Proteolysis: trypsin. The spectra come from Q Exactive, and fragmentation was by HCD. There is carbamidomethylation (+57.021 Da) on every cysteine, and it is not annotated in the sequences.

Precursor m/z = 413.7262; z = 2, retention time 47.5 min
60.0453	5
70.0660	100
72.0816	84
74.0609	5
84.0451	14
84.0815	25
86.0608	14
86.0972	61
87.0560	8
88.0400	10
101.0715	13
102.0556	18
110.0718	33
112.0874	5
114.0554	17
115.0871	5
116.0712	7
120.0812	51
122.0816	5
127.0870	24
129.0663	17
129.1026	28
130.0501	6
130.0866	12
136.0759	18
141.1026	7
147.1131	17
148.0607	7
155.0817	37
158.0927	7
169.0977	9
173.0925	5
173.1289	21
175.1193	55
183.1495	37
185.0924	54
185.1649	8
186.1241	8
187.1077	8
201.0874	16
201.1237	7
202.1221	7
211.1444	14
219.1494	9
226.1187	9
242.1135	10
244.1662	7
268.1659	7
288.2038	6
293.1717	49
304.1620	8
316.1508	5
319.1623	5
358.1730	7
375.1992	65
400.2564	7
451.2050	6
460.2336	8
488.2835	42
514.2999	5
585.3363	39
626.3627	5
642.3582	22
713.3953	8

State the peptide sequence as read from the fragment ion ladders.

The precursor is at m/z 413.7262, its charge is 2+, and its neutral mass is 825.438 Da.

y series, read from the C-terminus, beginning at water plus a proton (19.018):
y1 175.1193: +156.1015 = R
y2 304.1620: +129.0427 = E
y3 375.1992: +71.0372 = A
y4 488.2835: +113.0843 = L/I
y5 585.3363: +97.0528 = P
y6 642.3582: +57.0219 = G
y7 713.3953: +71.0371 = A
The gap from the last y ion to the whole peptide (MH+) is 113.05, which corresponds to A with the terminal +42.01

The b series is read from the N-terminus and starts from a proton (1.007):
b1 114.0554: +113.0481 = A with the terminal +42.01
b2 185.0924: +71.0370 = A
b3 242.1135: +57.0211 = G

The spectrum matches [Acetyl]-AAGPIAER, whose calculated mass is 825.434 Da. Telling L from I takes more than these masses.

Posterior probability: 99%
Matched peaks: 70.0660 imm(P) | 84.0451 imm(E-H2O) | 86.0608 a1 | 86.0972 imm(L/I) | 101.0715 internal-AG-CO | 102.0556 imm(E) | 112.0874 imm(R-NH3) | 114.0554 b1 | 127.0870 internal-GP-CO | 129.0663 internal-AG | 155.0817 internal-GP | 158.0927 y1-NH3 | 173.0925 internal-AE-CO | 175.1193 y1 | 183.1495 internal-PI-CO | 185.0924 b2 | 201.0874 internal-AE | 211.1444 internal-PI | 226.1187 internal-AGP | 242.1135 b3 | 268.1659 internal-GPI | 293.1717 y5++ | 304.1620 y2 | 358.1730 y3-NH3 | 375.1992 y3 | 488.2835 y4 | 585.3363 y5 | 642.3582 y6 | 713.3953 y7